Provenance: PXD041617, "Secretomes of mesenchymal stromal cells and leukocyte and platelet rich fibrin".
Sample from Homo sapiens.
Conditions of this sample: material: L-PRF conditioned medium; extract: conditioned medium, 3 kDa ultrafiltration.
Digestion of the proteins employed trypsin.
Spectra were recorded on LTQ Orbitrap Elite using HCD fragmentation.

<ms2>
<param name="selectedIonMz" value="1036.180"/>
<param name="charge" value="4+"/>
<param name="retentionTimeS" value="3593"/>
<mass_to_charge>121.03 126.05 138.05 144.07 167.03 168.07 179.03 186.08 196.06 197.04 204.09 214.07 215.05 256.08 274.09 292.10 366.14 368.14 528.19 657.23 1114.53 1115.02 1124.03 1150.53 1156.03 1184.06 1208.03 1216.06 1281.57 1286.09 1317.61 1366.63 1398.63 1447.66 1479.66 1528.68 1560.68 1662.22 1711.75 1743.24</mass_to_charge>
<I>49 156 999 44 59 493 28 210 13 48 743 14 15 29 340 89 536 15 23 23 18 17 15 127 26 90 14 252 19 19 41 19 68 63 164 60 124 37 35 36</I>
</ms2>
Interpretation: not identified
Measured neutral mass: 4140.691 Da